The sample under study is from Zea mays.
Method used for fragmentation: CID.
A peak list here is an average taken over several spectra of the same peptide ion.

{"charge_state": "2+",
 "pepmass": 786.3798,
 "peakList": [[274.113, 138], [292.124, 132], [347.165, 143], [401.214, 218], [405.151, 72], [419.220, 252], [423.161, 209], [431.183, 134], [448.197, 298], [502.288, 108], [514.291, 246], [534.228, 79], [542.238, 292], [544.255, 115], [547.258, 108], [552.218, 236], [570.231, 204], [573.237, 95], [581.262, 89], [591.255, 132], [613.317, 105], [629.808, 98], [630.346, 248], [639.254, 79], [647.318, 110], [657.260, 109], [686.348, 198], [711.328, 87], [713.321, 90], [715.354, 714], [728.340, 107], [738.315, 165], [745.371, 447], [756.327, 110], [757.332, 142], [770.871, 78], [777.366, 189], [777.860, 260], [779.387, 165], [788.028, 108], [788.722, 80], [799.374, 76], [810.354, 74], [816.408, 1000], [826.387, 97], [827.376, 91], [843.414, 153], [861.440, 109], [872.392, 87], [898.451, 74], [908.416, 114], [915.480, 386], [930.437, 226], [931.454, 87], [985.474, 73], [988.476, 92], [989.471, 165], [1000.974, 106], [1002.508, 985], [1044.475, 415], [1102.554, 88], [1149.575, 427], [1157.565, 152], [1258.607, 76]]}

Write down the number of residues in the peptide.
Residues: 14.

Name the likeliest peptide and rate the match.
FGSMFSVADQQQVK
P(correct): 99%

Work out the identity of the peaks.
m/z 502.288: y4
m/z 630.346: y5
m/z 745.371: y6
m/z 816.408: y7
m/z 915.480: y8
m/z 1002.508: y9
m/z 1149.575: y10
m/z 292.124: b3
m/z 423.161: b4
m/z 570.231: b5
m/z 657.260: b6
m/z 756.327: b7
m/z 613.317: y5-NH3
m/z 728.340: y6-NH3
m/z 799.374: y7-NH3
m/z 898.451: y8-NH3
m/z 985.474: y9-NH3
m/z 274.113: b3-H2O
m/z 405.151: b4-H2O
m/z 552.218: b5-H2O
m/z 639.254: b6-H2O
m/z 738.315: b7-H2O
m/z 542.238: a5
m/z 777.366: parent-H2O^2
m/z 777.860: parent-NH3^2

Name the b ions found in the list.
b3, b4, b5, b6 and b7.

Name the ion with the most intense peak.
The peak at m/z 816.408 is the ion y7, which here means the last 7 residues (ADQQQVK), charge 1+.